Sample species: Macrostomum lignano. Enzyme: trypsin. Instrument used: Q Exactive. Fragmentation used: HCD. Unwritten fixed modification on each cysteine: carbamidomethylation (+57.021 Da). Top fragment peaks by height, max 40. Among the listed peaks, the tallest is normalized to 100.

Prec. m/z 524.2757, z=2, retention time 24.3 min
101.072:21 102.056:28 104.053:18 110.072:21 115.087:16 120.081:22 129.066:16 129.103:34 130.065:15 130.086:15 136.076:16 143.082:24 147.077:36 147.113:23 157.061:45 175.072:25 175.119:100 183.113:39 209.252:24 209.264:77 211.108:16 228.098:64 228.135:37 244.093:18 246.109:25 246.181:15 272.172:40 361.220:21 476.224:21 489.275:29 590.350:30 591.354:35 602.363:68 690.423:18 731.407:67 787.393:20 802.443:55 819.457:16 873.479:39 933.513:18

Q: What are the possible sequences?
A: SSAAELQSVR
Assignment confidence: secure, 99%
Other candidates: none

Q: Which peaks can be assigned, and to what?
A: y1 = 175.119, y3 = 361.220, y4 = 489.275, y5 = 602.363, y6 = 731.407, y7 = 802.443, y8 = 873.479, b2 = 175.072, b3 = 246.109, b2-H2O = 157.061, b3-H2O = 228.098, a2 = 147.077, int(AA-CO) = 115.087, int(AA) = 143.082, imm(Q) = 101.072, imm(E) = 102.056

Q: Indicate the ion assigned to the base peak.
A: Ion: y1. m/z: 175.119. Corresponds to the last residue (R), charge 1+.

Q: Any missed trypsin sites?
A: No missed cleavages.

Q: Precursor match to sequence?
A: The m/z calculates to 524.2751, so the error is +1.2 ppm.

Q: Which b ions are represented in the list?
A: b2 and b3.